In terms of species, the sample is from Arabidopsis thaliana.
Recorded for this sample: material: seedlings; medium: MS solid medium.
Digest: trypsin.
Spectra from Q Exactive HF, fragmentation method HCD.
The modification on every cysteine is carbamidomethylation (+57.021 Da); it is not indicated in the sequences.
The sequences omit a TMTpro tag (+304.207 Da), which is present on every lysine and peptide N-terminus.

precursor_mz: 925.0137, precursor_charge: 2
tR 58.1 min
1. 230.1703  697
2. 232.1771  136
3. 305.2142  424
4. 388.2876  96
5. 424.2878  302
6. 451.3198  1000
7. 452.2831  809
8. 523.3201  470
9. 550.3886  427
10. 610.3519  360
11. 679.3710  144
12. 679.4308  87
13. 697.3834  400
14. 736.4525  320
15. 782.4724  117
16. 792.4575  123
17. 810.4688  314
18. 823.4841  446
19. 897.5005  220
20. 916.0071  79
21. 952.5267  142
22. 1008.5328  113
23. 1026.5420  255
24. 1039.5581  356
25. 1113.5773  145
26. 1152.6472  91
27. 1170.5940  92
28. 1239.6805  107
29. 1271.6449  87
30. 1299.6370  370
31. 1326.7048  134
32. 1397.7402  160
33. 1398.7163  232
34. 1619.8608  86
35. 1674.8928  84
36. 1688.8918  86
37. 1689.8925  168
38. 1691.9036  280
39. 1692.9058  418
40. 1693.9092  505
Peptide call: FASSLSESGEVK
Match confidence: 0.99
PTMs: only the fixed ones
Elemental formula: C69[13C]14H135N15[15N]4O27
Intensity explained: 76%
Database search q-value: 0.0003
Order not fixed by the main ion series: none
Marked peaks:
| m/z | ion |
|---|---|
| 451.3198 | y1 |
| 550.3886 | y2 |
| 679.4308 | y3 |
| 736.4525 | y4 |
| 823.4841 | y5 |
| 952.5267 | y6 |
| 1039.5581 | y7 |
| 1152.6472 | y8 |
| 1239.6805 | y9 |
| 1326.7048 | y10 |
| 1397.7402 | y11 |
| 452.2831 | b1 |
| 523.3201 | b2 |
| 610.3519 | b3 |
| 697.3834 | b4 |
| 810.4688 | b5 |
| 897.5005 | b6 |
| 1026.5420 | b7 |
| 1113.5773 | b8 |
| 1170.5940 | b9 |
| 1299.6370 | b10 |
| 1398.7163 | b11 |
| 679.3710 | b4-H2O |
| 792.4575 | b5-H2O |
| 1008.5328 | b7-H2O |
| 424.2878 | a1 |
| 782.4724 | a5 |
| 1271.6449 | a10 |
| 916.0071 | p-H2O++ |
| 305.2142 | intact tag |